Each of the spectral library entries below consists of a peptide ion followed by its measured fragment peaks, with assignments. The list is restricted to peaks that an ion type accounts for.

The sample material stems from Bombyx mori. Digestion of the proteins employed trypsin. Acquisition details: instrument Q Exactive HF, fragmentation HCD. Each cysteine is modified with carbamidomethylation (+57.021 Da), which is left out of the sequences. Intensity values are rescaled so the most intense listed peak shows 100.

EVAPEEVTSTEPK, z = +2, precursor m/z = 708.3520
- 129.102   47 = y1-H2O
- 130.086   11 = y1-NH3
- 147.113   17 = y1
- 199.108   15 = internal PE-CO
- 201.124   48 = a2
- 211.108   9 = b2-H2O
- 227.103   22 = internal PE
- 229.119   32 = b2
- 244.166   32 = y2
- 282.145   10 = b3-H2O
- 300.156   12 = b3
- 356.146   18 = internal PEE
- 558.776   100 = y10++
- 561.288   10 = y5
- 594.294   29 = y11++
- 662.337   24 = y6
- 761.406   17 = y7
- 890.448   26 = y8
- 1019.491   24 = y9
- 1116.544   72 = y10
- 1187.582   25 = y11
Reliability: 99%

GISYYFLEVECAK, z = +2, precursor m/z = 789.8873
- 120.081   36 = immonium F
- 129.102   21 = y1-H2O
- 130.086   12 = y1-NH3
- 136.076   100 = immonium Y
- 143.118   81 = a2
- 147.113   13 = y1
- 171.113   33 = b2
- 218.150   8 = y2
- 223.108   29 = internal SY-CO
- 240.135   22 = b3-H2O
- 251.103   15 = internal SY
- 258.145   27 = b3
- 261.160   9 = internal FL
- 378.181   30 = y3
- 403.198   15 = b4-H2O
- 414.167   11 = internal SYY
- 507.224   29 = y4
- 584.273   7 = b5
- 606.292   30 = y5
- 731.341   8 = b6
- 735.335   48 = y6
- 780.875   8 = p-H2O++
- 848.419   59 = y7
- 995.488   91 = y8
- 1158.553   65 = y9
- 1321.616   15 = y10
- 1408.648   26 = y11
Reliability: 99%

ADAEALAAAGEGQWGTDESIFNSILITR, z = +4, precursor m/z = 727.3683
- 120.081   100 = immonium F
- 159.077   15 = a2
- 159.092   59 = immonium W
- 173.129   14 = internal SI-CO
- 175.119   23 = y1
- 186.088   10 = internal GQ
- 187.072   29 = b2
- 199.181   13 = internal IL-CO
- 201.088   15 = internal AE
- 201.124   11 = internal SI
- 227.176   9 = internal IL
- 245.077   9 = internal DE
- 258.109   21 = b3
- 262.119   12 = internal FN
- 272.125   14 = internal AEA
- 276.168   25 = y2
- 387.152   18 = b4
- 389.252   38 = y3
- 458.189   22 = b5
- 502.336   91 = y4
- 571.274   31 = b6
- 615.420   31 = y5
- 642.311   33 = b7
- 702.452   45 = y6
- 713.348   32 = b8
- 784.385   23 = b9
- 799.475   10 = y7-NH3
- 816.496   66 = y7
- 876.456   13 = y15++
- 876.956   16 = y15++ isotope
- 946.540   22 = y8-NH3
- 963.565   83 = y8
- 1076.650   11 = y9
- 1155.533   12 = b13
- 1163.682   14 = y10
Reliability: 99%